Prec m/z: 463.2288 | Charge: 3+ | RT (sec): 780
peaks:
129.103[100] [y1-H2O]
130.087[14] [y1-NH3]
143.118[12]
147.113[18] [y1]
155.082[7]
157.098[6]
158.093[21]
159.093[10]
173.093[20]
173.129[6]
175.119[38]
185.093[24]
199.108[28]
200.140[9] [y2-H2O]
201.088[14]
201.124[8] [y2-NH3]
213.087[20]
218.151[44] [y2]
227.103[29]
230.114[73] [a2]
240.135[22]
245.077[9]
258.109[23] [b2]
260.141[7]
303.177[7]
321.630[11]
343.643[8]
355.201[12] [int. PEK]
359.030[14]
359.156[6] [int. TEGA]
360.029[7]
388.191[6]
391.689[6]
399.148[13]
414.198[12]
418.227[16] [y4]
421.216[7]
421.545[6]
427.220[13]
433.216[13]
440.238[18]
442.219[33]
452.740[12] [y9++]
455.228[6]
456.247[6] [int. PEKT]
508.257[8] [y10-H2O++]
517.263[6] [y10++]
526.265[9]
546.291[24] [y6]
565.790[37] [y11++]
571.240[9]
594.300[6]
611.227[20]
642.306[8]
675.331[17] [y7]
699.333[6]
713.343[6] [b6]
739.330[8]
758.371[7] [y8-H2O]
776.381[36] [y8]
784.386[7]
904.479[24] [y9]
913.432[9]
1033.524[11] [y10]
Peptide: (+57.02)-AEPEKTEGAAEAK
Conf.: medium, 70%
Observed mass: 1386.665 Da

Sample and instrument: Sample species: Homo sapiens. Sample details: material: lens fiber cells; extract: urea-insoluble fraction. Digestion was done with trypsin. The peptide ions were fragmented by HCD; the mass spectrometer was Q Exactive.